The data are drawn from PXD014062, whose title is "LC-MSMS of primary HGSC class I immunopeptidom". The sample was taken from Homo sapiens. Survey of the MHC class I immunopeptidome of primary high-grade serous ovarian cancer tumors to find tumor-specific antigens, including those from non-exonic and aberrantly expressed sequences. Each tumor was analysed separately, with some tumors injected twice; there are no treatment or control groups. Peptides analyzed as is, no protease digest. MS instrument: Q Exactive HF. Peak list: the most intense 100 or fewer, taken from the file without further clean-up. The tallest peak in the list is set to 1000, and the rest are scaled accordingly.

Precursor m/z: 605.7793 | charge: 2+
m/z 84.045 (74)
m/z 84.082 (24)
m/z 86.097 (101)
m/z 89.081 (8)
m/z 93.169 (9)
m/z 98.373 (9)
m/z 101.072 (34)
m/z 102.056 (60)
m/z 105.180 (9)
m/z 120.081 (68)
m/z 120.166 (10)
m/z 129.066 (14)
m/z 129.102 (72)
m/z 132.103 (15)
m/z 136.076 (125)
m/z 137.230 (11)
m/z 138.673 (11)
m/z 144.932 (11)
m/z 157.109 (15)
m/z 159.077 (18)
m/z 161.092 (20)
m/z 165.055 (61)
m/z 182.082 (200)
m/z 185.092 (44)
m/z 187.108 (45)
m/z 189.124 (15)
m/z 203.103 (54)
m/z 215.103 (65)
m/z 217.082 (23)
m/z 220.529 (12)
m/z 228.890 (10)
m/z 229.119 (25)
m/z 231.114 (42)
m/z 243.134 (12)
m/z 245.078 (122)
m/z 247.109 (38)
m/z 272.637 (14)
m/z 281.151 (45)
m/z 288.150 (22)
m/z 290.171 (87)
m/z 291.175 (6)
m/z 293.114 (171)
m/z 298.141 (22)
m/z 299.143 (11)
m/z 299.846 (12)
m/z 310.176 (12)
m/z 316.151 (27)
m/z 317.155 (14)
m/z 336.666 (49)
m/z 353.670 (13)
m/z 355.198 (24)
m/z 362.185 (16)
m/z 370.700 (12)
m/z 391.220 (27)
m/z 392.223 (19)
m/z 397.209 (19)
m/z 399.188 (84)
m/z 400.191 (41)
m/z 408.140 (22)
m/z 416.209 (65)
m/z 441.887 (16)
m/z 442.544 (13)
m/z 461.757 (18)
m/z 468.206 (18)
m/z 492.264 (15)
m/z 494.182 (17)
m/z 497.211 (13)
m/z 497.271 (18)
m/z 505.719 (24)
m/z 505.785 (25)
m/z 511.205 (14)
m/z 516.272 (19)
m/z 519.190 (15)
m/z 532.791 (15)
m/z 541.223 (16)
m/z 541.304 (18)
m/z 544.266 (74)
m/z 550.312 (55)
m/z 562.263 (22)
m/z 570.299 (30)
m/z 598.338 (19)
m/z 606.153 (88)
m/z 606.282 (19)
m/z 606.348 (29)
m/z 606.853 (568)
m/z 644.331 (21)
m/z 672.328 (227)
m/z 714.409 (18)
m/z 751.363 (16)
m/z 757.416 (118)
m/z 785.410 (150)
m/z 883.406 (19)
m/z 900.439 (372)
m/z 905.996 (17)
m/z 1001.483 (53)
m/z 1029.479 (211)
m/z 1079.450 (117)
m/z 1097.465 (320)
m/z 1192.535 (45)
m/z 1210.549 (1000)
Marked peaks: y1 = 182.082, b2 = 288.150, b3 = 416.209, b4 = 544.266, b4^2+ = 272.637, b5 = 672.328, b5^2+ = 336.666, b6 = 785.410, b7 = 900.439, b8 = 1029.479, y2-H2O = 293.114, y3-H2O = 408.140, b7-NH3 = 883.406, a4 = 516.272, a5 = 644.331, a6 = 757.416, a8 = 1001.483, p = 1210.549, immonium E-H2O = 84.045, immonium L/I = 86.097, immonium Q = 101.072, immonium E = 102.056, immonium Y = 136.076
Candidate peptides:
* RMQQQLDEY (confidence 99%)
Molecular formula: C50H79N15O18S
Mass error: -0.6 ppm
Backbone bonds with an ion: 7 of 8
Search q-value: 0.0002
Species: Homo sapiens
Order not shown by the fragments: R1-M2